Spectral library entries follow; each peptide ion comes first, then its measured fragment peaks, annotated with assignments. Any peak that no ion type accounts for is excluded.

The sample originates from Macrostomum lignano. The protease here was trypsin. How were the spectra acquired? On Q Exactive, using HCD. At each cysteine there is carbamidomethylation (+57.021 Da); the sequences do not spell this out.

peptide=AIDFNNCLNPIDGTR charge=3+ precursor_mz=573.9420
120.081 84 imm(F)
133.043 14 imm(C(cam))
157.134 100 a2
158.092 8 y1-NH3
175.119 37 y1
183.149 30 internal PI-CO
185.129 32 b2
200.139 18 internal LN-CO
201.123 16 internal ID-CO
211.144 15 internal PI
228.134 9 internal LN
229.094 10 internal NN
229.118 9 internal ID
235.107 22 internal DF-CO
263.102 10 internal DF
300.154 20 b3
326.170 7 internal PID
329.678 15 y6²⁺
333.188 77 y3
430.205 7 y4-H2O
448.215 42 y4
561.299 9 y5
658.353 91 y6
772.393 20 y7
Probability correct: 0.99

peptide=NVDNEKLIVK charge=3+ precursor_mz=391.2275
102.056 10 imm(E)
129.103 100 y1-H2O
130.087 60 y1-NH3
147.113 79 y1
186.124 42 a2
228.171 6 y2-H2O
246.182 42 y2
356.243 4 y6-H2O²⁺
359.265 24 y3
422.268 10 y7²⁺
472.350 16 y4
479.783 22 y8²⁺
485.275 4 internal NEKL
600.444 7 y5
729.485 6 y6
Probability correct: 0.99

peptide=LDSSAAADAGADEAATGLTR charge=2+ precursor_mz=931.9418
143.082 12 internal AA
159.077 16 internal SA
175.119 31 y1
201.124 15 a2
203.067 13 internal DS
228.098 29 internal SSA-H2O
229.119 36 b2
230.113 17 internal SAA
246.109 18 internal SSA
258.109 15 internal AAD
276.167 19 y2
298.140 9 b3-H2O
316.150 19 b3
317.145 19 internal SSAA
329.146 14 internal AAAD
361.136 22 internal DSSA
385.171 9 b4-H2O
446.273 25 y4
456.209 11 b5-H2O
474.220 14 b5
527.247 13 b6-H2O
545.258 14 b6
547.321 27 y5
618.358 26 y6
689.396 35 y7
818.438 45 y8
1004.504 25 y10
1061.523 100 y11
1132.560 82 y12
1247.587 93 y13
1318.624 82 y14
1389.662 55 y15
1460.696 16 y16
Probability correct: 0.99

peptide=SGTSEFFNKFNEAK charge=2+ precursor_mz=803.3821
102.056 16 imm(E)
120.081 72 imm(F)
129.102 100 y1-H2O
130.086 45 y1-NH3
145.061 29 b2
147.113 65 y1
159.077 12 internal GT
171.077 31 internal TS-H2O
189.087 16 internal TS
199.071 16 internal SE-H2O
200.140 13 y2-H2O
201.087 10 internal EA
201.124 14 y2-NH3
217.082 32 internal SE
218.115 10 a3
218.150 89 y2
228.098 35 b3-H2O
243.145 14 internal NK
244.093 12 internal NE
246.109 43 b3
262.119 15 internal FN
315.130 42 b4-H2O
329.182 22 y3-H2O
347.193 13 y3
364.151 13 internal SEF
390.213 13 internal FNK
391.161 12 internal FNE
444.174 34 b5-H2O
461.235 36 y4
462.180 15 b5
591.237 12 b6-H2O
608.305 45 y5
680.832 21 y11²⁺
736.401 25 y6
833.421 11 y7-NH3
850.443 47 y7
997.510 51 y8
1127.554 10 y9-NH3
1144.583 49 y9
1273.624 16 y10
1360.646 11 y11
Probability correct: 0.99

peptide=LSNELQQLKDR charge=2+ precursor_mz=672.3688
101.072 22 imm(Q)
102.055 15 imm(E)
112.087 10 imm(R-NH3)
158.093 14 y1-NH3
173.129 16 a2
175.119 100 y1
201.124 17 b2
290.146 21 y2
315.165 8 b3
331.124 11 internal SNE
418.240 18 y3
444.210 17 b4
450.766 8 y7²⁺
531.324 11 y4
572.309 15 y9²⁺
615.825 23 y10²⁺
659.382 18 y5
770.422 10 y6-NH3
787.445 22 y6
900.527 24 y7
1029.570 10 y8
Probability correct: 0.99

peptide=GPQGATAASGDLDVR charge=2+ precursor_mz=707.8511
101.072 42 imm(Q)
127.087 30 a2
155.082 21 b2
175.119 21 y1
226.119 22 internal PQ
255.145 5 a3
265.130 7 b3-H2O
274.187 100 y2
283.140 21 b3
323.135 7 b4-NH3
340.162 10 b4
354.177 6 internal PQGA
383.204 8 a5
394.172 14 b5-NH3
411.199 8 b5
494.237 6 b6-H2O
502.299 17 y4
565.276 6 b7-H2O
674.347 9 y6
761.380 23 y7
832.417 30 y8
903.454 29 y9
1004.502 47 y10
1075.538 12 y11
1114.551 5 y12-H2O
1132.560 37 y12
1243.589 7 y13-NH3
1260.618 7 y13
Probability correct: 0.99